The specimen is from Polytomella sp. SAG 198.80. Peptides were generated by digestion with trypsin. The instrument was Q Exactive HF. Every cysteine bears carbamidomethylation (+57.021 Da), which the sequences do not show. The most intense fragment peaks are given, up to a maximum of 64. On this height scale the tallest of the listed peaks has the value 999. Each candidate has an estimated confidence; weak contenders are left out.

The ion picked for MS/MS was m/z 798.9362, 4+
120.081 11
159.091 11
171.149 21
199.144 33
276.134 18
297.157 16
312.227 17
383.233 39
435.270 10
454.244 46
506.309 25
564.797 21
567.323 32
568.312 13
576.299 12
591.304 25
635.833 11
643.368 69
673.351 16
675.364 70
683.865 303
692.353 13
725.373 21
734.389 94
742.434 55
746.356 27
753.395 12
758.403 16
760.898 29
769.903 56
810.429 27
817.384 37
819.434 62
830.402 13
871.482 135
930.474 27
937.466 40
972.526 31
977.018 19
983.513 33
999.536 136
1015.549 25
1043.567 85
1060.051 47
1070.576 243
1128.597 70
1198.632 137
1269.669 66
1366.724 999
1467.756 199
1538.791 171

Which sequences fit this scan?
VVIAYEPVWAIGTGVVATPAQAQEVHAFLR, probability 0.99

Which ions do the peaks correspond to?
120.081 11 imm. F
159.091 11 imm. W
171.149 21 a2
199.144 33 b2
276.134 18 unassigned
297.157 16 PAQ internal
312.227 17 b3
383.233 39 unassigned
435.270 10 y3
454.244 46 PVWA internal
506.309 25 y4
564.797 21 unassigned
567.323 32 unassigned
568.312 13 unassigned
576.299 12 unassigned
591.304 25 y10-NH3 2+
635.833 11 unassigned
643.368 69 y5
673.351 16 unassigned
675.364 70 b6
683.865 303 y12 2+
692.353 13 unassigned
725.373 21 y13-H2O 2+
734.389 94 y13 2+
742.434 55 y6
746.356 27 unassigned
753.395 12 unassigned
758.403 16 unassigned
760.898 29 y14-H2O 2+
769.903 56 y14 2+
810.429 27 y15-H2O 2+
817.384 37 unassigned
819.434 62 y15 2+
830.402 13 unassigned
871.482 135 b8
930.474 27 unassigned
937.466 40 unassigned
972.526 31 unassigned
977.018 19 unassigned
983.513 33 unassigned
999.536 136 y8
1015.549 25 unassigned
1043.567 85 unassigned
1060.051 47 y21-NH3 2+
1070.576 243 y9
1128.597 70 b10
1198.632 137 y10
1269.669 66 y11
1366.724 999 y12
1467.756 199 y13
1538.791 171 y14

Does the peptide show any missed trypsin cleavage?
No.

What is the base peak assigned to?
m/z 1366.724 represents y12, namely the last 12 residues (PAQAQEVHAFLR), charge 1+.

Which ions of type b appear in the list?
b2, b3, b6, b8 and b10.

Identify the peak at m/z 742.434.
The signal at m/z 742.434 is annotated y6: the last 6 residues (VHAFLR), charge 1+.